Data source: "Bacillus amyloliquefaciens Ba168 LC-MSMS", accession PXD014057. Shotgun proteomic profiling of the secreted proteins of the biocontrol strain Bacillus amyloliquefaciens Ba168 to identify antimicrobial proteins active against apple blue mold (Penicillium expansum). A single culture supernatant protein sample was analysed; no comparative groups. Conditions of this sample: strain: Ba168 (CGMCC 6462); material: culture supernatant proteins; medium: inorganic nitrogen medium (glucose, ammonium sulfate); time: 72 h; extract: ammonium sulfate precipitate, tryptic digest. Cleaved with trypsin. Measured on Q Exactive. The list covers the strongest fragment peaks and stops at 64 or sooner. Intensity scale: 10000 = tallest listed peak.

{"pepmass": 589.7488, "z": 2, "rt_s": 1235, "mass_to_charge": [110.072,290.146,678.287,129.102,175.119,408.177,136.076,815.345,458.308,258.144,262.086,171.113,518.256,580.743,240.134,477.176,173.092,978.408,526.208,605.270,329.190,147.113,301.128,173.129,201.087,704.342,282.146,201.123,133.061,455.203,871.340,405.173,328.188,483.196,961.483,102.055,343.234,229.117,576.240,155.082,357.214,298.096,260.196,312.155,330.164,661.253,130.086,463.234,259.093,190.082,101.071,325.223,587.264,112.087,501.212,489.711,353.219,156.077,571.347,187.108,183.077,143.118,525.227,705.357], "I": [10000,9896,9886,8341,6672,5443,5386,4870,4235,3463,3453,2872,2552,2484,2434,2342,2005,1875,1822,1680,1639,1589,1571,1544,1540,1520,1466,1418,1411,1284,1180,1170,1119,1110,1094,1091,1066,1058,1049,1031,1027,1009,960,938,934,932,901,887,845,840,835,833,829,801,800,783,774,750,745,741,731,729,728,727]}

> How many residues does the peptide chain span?
The peptide is 9 residues long.

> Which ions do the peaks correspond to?
ion	m/z
y1 +R	175.119
y2 +D	290.146
y3 +D	405.173
y4 +L	518.256
y5 +C[Carbamidomethyl]	678.287
y6 +H	815.345
y6++	408.177
y7 +Y	978.408
y7++	489.711
y8++ +A	525.227
b2 +EA	201.087
b4 +YH	501.212
b2-H2O	183.077
b4-H2O	483.196
b7-H2O	871.340
a1	102.055
a2	173.092
prec-H2O++	580.743
int LD-CO	201.123
int LD	229.117
int HC[Carbamidomethyl]	298.096
int YH	301.128
int HC[Carbamidomethyl]LD	526.208
imm H	110.072
imm R-NH3	112.087
imm Y	136.076

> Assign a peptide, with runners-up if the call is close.
  EAYHC[Carbamidomethyl]LDDR (99%)

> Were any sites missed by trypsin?
There are none.

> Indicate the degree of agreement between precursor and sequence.
The computed m/z is 589.7484; the error is therefore +0.7 ppm.